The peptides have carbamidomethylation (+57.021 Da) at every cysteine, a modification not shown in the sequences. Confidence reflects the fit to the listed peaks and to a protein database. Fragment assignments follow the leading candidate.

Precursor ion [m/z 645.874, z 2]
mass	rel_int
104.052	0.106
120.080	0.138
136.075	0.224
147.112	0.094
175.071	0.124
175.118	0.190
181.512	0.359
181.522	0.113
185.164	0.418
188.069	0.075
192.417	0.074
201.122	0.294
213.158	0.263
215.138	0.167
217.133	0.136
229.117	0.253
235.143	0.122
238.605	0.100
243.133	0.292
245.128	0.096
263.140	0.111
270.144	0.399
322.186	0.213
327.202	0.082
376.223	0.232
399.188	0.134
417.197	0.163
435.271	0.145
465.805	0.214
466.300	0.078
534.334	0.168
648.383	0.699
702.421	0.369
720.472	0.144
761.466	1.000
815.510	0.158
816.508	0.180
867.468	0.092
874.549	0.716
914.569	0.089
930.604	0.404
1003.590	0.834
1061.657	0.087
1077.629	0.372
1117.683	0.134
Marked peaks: 175.118 is y1 +R; 322.186 is y2 +F; 435.271 is y3 +L; 534.334 is y4 +V; 648.383 is y5 +N; 761.466 is y6 +L; 874.549 is y7 +L; 1003.590 is y8 +E; 175.071 is b2 +SS; 417.197 is b4 +LE; 270.144 is b3-H2O; 399.188 is b4-H2O; 185.164 is int. VL-CO; 201.122 is int. SL; 213.158 is int. VL; 215.138 is int. LE-CO; 243.133 is int. LE; 327.202 is int. LNV; 120.080 is immonium F
Candidate peptides: {"SSLELLNVLFR": "high, 99%"}
Chemical formula: C59H99N15O17
Explained intensity: 59%
Cleavages seen: 9 of 10
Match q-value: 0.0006
Protein match: Myb-binding protein 1A (MYBBP1A, Q9BQG0)
Position in protein: 1084-1094
Protein's organism: Homo sapiens
Observed mass: 1289.733 Da
Order not shown by the fragments: none

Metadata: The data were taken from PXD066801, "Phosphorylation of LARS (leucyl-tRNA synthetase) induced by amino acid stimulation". The sample is from Homo sapiens. Conditions of this sample: strain: HEK293T; material: cells; genotype: overexpression of FLAG-tagged LARS; extract: anti-FLAG affinity purification, in-gel digest of LARS band. For digestion, trypsin was used. Instrument = Orbitrap Eclipse.